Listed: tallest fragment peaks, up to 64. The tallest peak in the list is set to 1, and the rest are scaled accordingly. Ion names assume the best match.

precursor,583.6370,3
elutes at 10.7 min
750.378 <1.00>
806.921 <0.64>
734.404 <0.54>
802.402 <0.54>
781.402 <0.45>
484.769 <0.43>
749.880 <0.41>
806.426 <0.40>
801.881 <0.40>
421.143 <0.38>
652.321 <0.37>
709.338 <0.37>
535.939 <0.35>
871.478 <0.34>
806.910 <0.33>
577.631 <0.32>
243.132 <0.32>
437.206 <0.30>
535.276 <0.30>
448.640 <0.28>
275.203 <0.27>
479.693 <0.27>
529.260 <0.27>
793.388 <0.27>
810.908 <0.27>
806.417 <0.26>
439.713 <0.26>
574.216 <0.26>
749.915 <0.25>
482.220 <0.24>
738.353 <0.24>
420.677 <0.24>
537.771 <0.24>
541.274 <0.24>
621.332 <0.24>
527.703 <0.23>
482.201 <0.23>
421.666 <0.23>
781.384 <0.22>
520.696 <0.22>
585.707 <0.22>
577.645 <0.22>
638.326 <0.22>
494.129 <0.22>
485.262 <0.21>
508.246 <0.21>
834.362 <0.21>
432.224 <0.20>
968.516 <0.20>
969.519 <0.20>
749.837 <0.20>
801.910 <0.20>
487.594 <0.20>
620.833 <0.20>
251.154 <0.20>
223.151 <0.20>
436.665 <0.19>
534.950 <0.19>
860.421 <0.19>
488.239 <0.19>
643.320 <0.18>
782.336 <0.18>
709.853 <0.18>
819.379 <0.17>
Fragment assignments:
ion	m/z
a2	223.151
b2	251.154
y2	275.203
y9^2	484.769
b9^2	508.246
p-H2O^3	577.631
y12^2	620.833
y12^2+i	621.332
b12-NH3^2	643.320
b13^2	709.338
y7	734.404
y14^2	749.880
b7	781.384
b15-NH3^2	793.388
b15^2	801.910
y15^2	806.417
b8-H2O	860.421
y8	871.478
y9	968.516
y9+i	969.519
Proposed peptide: HLEEGSKPHSTVDGKK (prob. 0.99)
Modifications: none; Calculated mass: 1747.8853 Da; Precursor error: +2.2 ppm; Share of listed intensity explained: 30%; Cleavages seen: 9 of 15; Species: Candidatus Lokiarchaeum; Observed mass: 1747.889 Da; Order not fixed by the main ion series: G5-K7, S10-D13

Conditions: Taxon: Candidatus Lokiarchaeum ossiferum. Experimental condition: material: formaldehyde-crosslinked cell lysate; treatment: IgG beads (control); extract: immunoprecipitation, on-bead digest. Protein digestion was performed with trypsin. Source instrument: timsTOF HT.